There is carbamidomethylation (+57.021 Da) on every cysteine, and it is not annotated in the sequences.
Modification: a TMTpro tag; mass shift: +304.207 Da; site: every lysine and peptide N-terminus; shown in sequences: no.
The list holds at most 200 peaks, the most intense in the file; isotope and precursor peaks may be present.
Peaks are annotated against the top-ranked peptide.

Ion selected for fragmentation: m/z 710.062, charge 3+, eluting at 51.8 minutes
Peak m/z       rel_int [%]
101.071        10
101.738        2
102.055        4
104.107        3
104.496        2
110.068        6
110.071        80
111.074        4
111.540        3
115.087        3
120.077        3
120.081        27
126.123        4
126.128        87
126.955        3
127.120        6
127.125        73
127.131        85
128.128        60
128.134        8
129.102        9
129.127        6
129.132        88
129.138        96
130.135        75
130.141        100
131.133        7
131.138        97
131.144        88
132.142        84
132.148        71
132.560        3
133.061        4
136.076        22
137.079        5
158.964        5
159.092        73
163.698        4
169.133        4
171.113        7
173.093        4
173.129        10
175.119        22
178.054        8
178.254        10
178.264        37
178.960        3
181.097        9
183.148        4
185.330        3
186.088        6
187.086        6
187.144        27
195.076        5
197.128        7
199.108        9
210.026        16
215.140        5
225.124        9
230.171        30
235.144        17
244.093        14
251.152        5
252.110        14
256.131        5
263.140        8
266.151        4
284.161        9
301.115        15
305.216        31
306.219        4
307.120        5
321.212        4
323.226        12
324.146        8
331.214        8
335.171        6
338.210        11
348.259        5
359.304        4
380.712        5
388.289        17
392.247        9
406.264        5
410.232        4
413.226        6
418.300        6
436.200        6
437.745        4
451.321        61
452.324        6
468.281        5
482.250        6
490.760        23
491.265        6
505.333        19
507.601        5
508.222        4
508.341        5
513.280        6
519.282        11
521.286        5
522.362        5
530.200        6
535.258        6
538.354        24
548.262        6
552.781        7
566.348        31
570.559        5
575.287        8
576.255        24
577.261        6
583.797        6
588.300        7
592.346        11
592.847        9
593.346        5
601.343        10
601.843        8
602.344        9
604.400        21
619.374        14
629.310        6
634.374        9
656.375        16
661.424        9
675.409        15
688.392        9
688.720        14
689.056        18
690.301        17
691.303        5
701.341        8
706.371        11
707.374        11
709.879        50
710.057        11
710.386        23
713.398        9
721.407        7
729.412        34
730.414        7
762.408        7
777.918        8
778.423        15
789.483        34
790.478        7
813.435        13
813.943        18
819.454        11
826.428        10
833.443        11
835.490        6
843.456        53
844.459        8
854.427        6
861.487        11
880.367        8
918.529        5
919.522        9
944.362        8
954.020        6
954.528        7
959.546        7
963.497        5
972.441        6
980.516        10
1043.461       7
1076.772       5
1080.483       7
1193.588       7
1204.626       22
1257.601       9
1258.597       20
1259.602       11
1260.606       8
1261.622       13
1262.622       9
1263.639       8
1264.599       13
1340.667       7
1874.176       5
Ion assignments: 101.071 immonium Q | 110.071 immonium H | 111.074 immonium H isotope | 120.081 immonium F | 126.123 tag reporter | 126.128 tag reporter | 127.120 tag reporter | 127.125 tag reporter | 127.131 tag reporter | 128.128 tag reporter | 128.134 tag reporter | 129.127 tag reporter | 129.132 tag reporter | 129.138 tag reporter | 130.135 tag reporter | 130.141 tag reporter | 131.133 tag reporter | 131.138 tag reporter | 131.144 tag reporter | 132.142 tag reporter | 132.148 tag reporter | 305.216 intact tag | 306.219 intact tag isotope | 338.210 y3++ | 418.300 b1+ | 451.321 y1+ | 452.324 y1+ isotope | 468.281 y5++ | 538.354 y2+ | 634.374 b3+ | 675.409 y3+ | 710.057 p+++ | 710.386 p+++ isotope | 721.407 b4+ | 778.423 b5+ | 1193.588 b9+ | 1340.667 b10+
Candidate peptides:
#1 ITDSGQDTAFLHSK 0.90
Mods: only the fixed ones; Molecular formula: C81[13C]14H152N20[15N]4O30; Monoisotopic mass: 2127.1457 Da; Bond coverage: 9 of 13; Protein match: Zinc finger CCCH-type antiviral protein 1 (Zc3hav1, Q3UPF5); Location: 444-457; Observed mass: 2127.164 Da; Residues whose order the peaks leave open: T2-D3, Q6-A9

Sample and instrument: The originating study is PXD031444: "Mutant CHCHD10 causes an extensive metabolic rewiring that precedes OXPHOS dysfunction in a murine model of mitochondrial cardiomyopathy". This sample is of Mus musculus origin. Experimental condition: material: heart. Enzyme used for proteolysis: trypsin. Instrument used: Orbitrap Fusion Lumos. Fragmentation used: HCD.